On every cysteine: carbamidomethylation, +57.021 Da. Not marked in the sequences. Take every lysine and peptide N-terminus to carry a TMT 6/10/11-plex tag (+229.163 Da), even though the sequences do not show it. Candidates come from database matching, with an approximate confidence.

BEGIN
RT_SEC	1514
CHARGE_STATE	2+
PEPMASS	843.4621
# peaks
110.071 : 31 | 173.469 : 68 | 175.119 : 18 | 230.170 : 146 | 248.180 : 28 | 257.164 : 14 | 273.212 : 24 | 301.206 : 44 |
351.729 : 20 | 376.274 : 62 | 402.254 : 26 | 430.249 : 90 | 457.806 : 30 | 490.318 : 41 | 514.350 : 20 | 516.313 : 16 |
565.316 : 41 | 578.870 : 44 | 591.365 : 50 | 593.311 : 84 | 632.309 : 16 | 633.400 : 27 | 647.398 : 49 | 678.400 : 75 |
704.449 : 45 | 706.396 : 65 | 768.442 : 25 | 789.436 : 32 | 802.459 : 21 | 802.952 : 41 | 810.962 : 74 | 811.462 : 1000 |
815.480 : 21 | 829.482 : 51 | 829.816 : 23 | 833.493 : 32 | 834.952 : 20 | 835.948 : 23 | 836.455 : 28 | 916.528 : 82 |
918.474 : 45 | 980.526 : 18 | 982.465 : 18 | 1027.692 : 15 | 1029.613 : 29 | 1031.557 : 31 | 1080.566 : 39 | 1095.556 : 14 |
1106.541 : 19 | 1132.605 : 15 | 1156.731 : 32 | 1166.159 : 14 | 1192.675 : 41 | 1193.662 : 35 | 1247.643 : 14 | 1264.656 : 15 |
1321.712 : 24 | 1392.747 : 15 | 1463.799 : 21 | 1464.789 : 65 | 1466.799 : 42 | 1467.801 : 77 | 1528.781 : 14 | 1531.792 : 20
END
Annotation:
ion	m/z
cleaved tag	230.170
a1	273.212
b1	301.206
y1	376.274
a2	402.254
b2	430.249
y2	490.318
a3	565.316
y3	591.365
b3	593.311
a4	678.400
y4	704.449
b4	706.396
b5-CH4SO	789.436
p-CH4SO++	811.462
y5-H2O	815.480
y5	833.493
p-NH3++	834.952
y6-CH4SO	916.528
b6-CH4SO	918.474
y6	980.526
b6	982.465
y7-CH4SO	1029.613
b7-CH4SO	1031.557
b7	1095.556
b8-CH4SO	1132.605
y8-CH4SO	1192.675
y9-CH4SO	1321.712
Best match: AEYIM(ox)ELTNK
Conf.: firm
PTMs: oxidation on M5; Chemical formula: C69[13C]8H126N14[15N]2O23S; Theoretical neutral mass: 1684.9112 Da; Share of listed intensity explained: 67%; Cleavages seen: 9 of 9; Protein match: UTP--glucose-1-phosphate uridylyltransferase (CTHT_0053750, G0SBJ0); Location: 365-374; Species: Chaetomium thermophilum; Measured neutral mass: 1684.910 Da

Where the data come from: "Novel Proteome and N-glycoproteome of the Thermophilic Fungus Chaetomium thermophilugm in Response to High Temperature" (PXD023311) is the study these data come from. This one is from Thermochaetoides thermophila. Experimental condition: strain: CGMCC 3.17990; material: mycelium; medium: CCM medium; time: 3 days growth; temperature: 30, 50 and 55 °C mixed in one TMT set; fraction: 5. Proteins were proteolysed with trypsin. Measured on Q Exactive Plus (HCD).